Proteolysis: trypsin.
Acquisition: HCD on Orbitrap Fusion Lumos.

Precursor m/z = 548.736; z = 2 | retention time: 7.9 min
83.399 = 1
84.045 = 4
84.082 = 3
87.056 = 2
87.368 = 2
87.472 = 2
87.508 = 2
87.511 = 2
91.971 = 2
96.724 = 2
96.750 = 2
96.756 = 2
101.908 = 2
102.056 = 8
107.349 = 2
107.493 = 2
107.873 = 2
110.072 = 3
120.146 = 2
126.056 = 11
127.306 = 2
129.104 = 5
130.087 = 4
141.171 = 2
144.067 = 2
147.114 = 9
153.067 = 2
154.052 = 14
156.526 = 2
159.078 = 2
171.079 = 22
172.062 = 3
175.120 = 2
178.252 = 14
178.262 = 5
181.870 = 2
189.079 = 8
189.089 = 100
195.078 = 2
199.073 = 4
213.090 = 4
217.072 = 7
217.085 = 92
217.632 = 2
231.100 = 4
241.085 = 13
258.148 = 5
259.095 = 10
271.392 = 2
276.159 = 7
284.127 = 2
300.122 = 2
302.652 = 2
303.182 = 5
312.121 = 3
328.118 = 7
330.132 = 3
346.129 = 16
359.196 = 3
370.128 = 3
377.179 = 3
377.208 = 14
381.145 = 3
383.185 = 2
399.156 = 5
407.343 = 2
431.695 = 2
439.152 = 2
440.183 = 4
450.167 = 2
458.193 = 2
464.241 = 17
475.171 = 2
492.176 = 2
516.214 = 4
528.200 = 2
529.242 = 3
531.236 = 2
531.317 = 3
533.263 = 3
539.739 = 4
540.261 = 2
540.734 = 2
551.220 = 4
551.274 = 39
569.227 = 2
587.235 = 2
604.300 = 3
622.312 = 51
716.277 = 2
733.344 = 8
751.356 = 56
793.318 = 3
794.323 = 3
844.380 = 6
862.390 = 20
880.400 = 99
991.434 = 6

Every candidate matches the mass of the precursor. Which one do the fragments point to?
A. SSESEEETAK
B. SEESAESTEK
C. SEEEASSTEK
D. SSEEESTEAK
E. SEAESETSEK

Option C. In terms of matched b and y ions, the counts are 1 for A, 8 for B, 11 for C, 1 for D and 5 for E.

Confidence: 99%
Fragment matches: a2 189.089, y8 880.400, b2 217.085, y7 751.356, y6 622.312, y5 551.274, y8-H2O 862.390, y4 464.241, b3 346.129, y3 377.208, int. EE-H2O 241.085, int. EE 259.095, y1 147.114, y7-H2O 733.344, imm E 102.056, b3-H2O 328.118, y2 276.159, y9-H2O 991.434, y1-H2O 129.104, y2-H2O 258.148, b2-H2O 199.073, int. TE-H2O 213.090, int. TE 231.100, imm E-H2O 84.045, y1-NH3 130.087, parent-H2O²⁺ 539.739, y5-H2O 533.263, y6-H2O 604.300, int. EEA-H2O 312.121, int. EEA 330.132, imm K-NH3 84.082, y3-H2O 359.196, b4 475.171, int. AS 159.078, b5-H2O 528.200, y8-H2O²⁺ 431.695, y6-H2O²⁺ 302.652